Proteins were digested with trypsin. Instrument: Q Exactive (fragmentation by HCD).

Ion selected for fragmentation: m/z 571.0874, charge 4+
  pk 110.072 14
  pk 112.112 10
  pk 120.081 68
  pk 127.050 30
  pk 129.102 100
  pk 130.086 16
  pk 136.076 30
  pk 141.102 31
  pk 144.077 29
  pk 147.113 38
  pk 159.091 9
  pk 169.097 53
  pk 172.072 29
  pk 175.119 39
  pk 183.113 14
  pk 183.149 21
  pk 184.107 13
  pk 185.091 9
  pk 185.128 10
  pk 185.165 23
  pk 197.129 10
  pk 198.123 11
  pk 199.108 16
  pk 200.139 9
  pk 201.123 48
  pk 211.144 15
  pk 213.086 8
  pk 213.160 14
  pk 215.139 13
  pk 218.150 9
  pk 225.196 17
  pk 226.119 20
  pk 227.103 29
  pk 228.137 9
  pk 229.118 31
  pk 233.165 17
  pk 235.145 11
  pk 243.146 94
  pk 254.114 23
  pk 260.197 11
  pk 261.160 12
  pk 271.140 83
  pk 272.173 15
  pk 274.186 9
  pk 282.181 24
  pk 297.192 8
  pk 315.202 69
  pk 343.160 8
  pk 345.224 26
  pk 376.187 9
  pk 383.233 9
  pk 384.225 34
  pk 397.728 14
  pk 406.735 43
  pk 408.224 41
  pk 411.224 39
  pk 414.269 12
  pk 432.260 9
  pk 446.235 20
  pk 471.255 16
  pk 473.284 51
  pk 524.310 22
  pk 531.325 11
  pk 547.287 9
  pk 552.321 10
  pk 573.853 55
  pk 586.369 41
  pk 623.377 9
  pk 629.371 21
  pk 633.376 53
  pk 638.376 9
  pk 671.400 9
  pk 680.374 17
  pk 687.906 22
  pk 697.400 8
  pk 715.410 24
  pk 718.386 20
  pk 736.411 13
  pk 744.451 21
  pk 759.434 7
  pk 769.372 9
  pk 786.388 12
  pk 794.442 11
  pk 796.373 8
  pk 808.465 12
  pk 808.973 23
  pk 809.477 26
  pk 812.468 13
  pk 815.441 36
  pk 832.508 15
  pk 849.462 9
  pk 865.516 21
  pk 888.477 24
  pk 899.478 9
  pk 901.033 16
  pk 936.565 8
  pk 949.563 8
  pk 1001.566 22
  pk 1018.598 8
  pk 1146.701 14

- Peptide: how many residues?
  Peptide length = 20 residues.

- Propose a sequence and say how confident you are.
  [Carbamidomethyl]-NVIPALELVEPIKKHEVPAK
Chance of being right: 85%
Could also be: anything else (15%)

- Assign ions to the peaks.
  imm(H) at 110.072, y1-H2O at 129.102, y1-NH3 at 130.086, a1 at 144.077, y1 at 147.113, b1 at 172.072, y2-H2O at 200.139, y2-NH3 at 201.123, y2 at 218.150, a2 at 243.146, b2-NH3 at 254.114, b2 at 271.140, internal IPA at 282.181, y3-H2O at 297.192, y3 at 315.202, b3 at 384.225, internal PALE at 411.224, y4 at 414.269, internal PALEL at 524.310, y10++ at 573.853, internal PALELV at 623.377, y11-H2O++ at 629.371, y17+++ at 633.376, y11++ at 638.376, y6 at 680.374, y12++ at 687.906, y13++ at 744.451, b7 at 794.442, y7 at 808.465, y14++ at 808.973, y14++ isotope at 809.477, y15++ at 865.516, y16++ at 901.033, y8 at 936.565, y17++ at 949.563, y10 at 1146.701

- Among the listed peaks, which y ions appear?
  y1, y2, y3, y4, y6, y7, y8, y10, y11, y12, y13, y14, y15, y16 and y17.

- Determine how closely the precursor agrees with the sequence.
  Theoretical m/z = 571.0874, thus error = 0.0 ppm.